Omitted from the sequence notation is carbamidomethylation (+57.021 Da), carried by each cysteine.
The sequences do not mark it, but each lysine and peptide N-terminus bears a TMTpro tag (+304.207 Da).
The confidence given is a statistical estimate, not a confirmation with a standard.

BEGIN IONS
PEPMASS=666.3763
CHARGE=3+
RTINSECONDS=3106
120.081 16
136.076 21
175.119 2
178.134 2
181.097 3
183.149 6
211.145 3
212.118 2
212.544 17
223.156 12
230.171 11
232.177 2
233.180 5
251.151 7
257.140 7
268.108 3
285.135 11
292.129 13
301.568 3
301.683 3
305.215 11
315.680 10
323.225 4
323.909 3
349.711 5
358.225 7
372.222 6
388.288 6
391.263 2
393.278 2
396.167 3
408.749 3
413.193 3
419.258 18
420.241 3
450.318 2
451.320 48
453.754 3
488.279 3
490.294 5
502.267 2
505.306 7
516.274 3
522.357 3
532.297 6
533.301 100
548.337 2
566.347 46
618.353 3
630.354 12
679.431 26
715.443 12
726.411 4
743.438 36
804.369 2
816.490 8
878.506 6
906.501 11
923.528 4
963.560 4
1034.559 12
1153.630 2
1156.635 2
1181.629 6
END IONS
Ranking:
  NNPIYQFHIDK [firm, 99%]
Modified residues: only the fixed ones | Chemical formula: C80[13C]14H143N19[15N]4O24 | Precursor error: +2.2 ppm | Matched intensity: 78% | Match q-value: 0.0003 | Source protein: Calpain-7 (Capn7, Q499T5) | Location: 713-723 | Species: Rattus norvegicus
Fragment matches: 120.081 imm(F), 136.076 imm(Y), 183.149 int(PI-CO), 211.145 int(PI), 223.156 int(HI-CO), 251.151 int(HI), 257.140 int(FH-CO), 285.135 int(FH), 292.129 int(YQ), 305.215 whole tag, 391.263 a1, 408.749 y4^2, 413.193 int(QFH), 419.258 b1, 451.320 y1, 502.267 int(PIYQ), 505.306 a2, 516.274 b2-NH3, 533.301 b2, 548.337 y2-H2O, 566.347 y2, 630.354 b3, 679.431 y3, 715.443 a4, 726.411 b4-NH3, 743.438 b4, 816.490 y4, 878.506 a5, 906.501 b5, 963.560 y5, 1034.559 b6, 1153.630 a7, 1181.629 b7

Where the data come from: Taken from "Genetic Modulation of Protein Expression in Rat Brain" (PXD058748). Sample origin: Rattus norvegicus. Recorded for this sample: material: whole brain. Enzyme used for proteolysis: trypsin. Precursors were fragmented using HCD; instrument: Orbitrap Fusion.